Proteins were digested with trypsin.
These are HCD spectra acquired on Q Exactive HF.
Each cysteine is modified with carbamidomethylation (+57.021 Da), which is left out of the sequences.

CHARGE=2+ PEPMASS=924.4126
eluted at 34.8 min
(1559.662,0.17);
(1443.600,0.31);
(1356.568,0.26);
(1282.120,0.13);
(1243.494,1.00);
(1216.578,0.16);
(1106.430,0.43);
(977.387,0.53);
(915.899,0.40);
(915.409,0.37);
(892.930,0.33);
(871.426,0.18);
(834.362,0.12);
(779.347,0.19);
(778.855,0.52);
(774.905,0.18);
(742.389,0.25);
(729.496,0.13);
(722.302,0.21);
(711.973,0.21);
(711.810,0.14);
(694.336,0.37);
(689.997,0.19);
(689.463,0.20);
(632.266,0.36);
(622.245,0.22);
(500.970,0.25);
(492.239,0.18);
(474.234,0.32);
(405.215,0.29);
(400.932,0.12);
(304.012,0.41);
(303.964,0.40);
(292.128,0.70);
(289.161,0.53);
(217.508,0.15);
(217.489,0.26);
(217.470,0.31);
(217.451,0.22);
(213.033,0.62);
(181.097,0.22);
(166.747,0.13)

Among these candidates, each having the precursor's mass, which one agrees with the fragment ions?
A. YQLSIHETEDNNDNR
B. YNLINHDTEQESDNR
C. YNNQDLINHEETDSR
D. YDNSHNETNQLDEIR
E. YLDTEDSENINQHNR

Chosen: A (YQLSIHETEDNNDNR).

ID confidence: firm
Peak identities: y2 (289.161), y5 (632.266), y8 (977.387), y9 (1106.430), y10 (1243.494), y10 2+ (622.245), y11 (1356.568), y12 (1443.600), y12 2+ (722.302), y13 2+ (778.855), b2 (292.128), b3 (405.215), b4 (492.239), b6 (742.389), b7 (871.426), b13 (1559.662), y14-NH3 2+ (834.362), b4-H2O (474.234), parent-H2O 2+ (915.409), parent-NH3 2+ (915.899)